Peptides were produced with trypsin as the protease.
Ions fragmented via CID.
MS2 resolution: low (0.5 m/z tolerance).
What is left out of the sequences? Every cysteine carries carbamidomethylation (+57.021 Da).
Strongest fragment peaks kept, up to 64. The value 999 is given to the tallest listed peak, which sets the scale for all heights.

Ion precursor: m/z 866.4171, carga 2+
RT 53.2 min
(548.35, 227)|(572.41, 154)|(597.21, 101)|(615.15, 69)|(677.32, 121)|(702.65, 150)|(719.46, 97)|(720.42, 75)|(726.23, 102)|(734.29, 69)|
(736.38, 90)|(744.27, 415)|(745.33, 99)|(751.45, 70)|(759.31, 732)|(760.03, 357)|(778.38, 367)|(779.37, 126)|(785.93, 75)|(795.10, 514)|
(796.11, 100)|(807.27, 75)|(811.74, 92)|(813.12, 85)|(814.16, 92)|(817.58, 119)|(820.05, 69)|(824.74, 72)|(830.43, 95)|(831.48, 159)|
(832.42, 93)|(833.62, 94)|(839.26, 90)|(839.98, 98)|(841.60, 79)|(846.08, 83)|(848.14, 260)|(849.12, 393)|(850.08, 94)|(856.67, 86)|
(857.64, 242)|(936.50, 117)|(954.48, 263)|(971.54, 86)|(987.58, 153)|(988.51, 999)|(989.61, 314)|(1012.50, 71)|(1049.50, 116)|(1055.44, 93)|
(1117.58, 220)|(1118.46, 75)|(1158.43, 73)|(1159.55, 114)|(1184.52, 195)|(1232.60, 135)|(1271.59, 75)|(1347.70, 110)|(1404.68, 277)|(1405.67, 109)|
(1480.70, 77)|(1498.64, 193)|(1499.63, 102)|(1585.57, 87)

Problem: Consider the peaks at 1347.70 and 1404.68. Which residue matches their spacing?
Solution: With a residue mass of 57.02, glycine (G) matches the gap of 56.98.

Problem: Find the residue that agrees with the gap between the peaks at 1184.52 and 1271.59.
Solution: Spacing 87.07 -> serine (S), residue mass 87.03.

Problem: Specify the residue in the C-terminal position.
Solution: Lysine (K).

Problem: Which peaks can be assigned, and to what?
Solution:
* 548.35 = y5
* 677.32 = y6
* 778.38 = y7
* 988.51 = y9
* 1117.58 = y10
* 1232.60 = y11
* 1347.70 = y12
* 1404.68 = y13
* 759.31 = y14^2+
* 615.15 = b6
* 744.27 = b7
* 954.48 = b9
* 1055.44 = b10
* 1184.52 = b11
* 1271.59 = b12
* 1498.64 = b14
* 1585.57 = b15
* 971.54 = y9-NH3
* 597.21 = b6-H2O
* 726.23 = b7-H2O
* 936.50 = b9-H2O
* 1480.70 = b14-H2O
* 857.64 = parent-H2O^2+
* 745.33 = b7 13C
* 779.37 = y7 13C
* 989.61 = y9 13C
* 1118.46 = y10 13C
* 1405.67 = y13 13C
* 1499.63 = b14 13C

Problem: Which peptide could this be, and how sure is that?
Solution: DVLGDDEPITESNISK [0.99]